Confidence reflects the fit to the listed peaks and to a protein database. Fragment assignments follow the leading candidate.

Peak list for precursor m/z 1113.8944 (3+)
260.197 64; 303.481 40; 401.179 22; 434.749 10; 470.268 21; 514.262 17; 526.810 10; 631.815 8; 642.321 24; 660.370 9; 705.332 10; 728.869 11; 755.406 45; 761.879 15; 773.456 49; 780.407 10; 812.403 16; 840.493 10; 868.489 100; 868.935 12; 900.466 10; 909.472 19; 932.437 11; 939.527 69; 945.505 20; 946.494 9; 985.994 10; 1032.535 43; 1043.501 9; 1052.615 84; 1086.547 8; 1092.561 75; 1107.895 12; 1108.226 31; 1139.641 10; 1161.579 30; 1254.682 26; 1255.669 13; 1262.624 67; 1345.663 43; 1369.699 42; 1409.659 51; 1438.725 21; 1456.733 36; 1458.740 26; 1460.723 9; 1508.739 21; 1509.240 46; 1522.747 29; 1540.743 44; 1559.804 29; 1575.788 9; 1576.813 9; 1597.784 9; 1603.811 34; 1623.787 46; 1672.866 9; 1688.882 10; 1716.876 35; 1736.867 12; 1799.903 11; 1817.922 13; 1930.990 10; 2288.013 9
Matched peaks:
y2: 260.20
y5: 660.37
y6: 773.46
y8: 945.51
y9: 1032.54
y10: 1161.58
y11: 1262.62
y11^2+: 631.82
y12: 1409.66
y12^2+: 705.33
y13: 1522.75
y13^2+: 761.88
y14: 1623.79
y14^2+: 812.40
y15: 1736.87
y15^2+: 868.94
y17^2+: 985.99
y18^2+: 1043.50
b3: 401.18
b4: 514.26
b5: 642.32
b6: 755.41
b7: 868.49
b7^2+: 434.75
b8: 939.53
b8^2+: 470.27
b9: 1052.62
b9^2+: 526.81
b10: 1139.64
b11: 1254.68
b12: 1369.70
b13: 1456.73
b13^2+: 728.87
b14: 1603.81
b15: 1716.88
b16: 1817.92
b16^2+: 909.47
b27^2+: 1540.74
y12-64: 1345.66
y13-64: 1458.74
y14-64: 1559.80
b13-18: 1438.73
b16-18: 1799.90
b16-18^2+: 900.47
a7: 840.49
a15: 1688.88
prec-64^3+: 1092.56
prec-18^3+: 1107.90
prec-17^3+: 1108.23
Assignment: REDLQLIAISDDSFLTLM[+15.9949]TESGDLREDLK (99%)
Mods: oxidation on M18 | Monoisotopic mass: 3338.6552 Da | Precursor mass error: +1.9 ppm

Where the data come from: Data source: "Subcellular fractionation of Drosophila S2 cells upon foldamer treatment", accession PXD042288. Material from Drosophila melanogaster was analysed. The study examines how synthetic foldamers that mimic double-stranded DNA affect the chromatin-bound proteome, with a focus on interference with the origin recognition complex. Drosophila cells were grown with 10 µM foldamer or without foldamer for 48 h, then separated into subcellular fractions for proteomic comparison. Experimental condition: material: cultured cells; medium: Schneider's Drosophila medium; time: 48 h. Enzymatic digestion was performed using trypsin. Acquired on Q Exactive HF with HCD.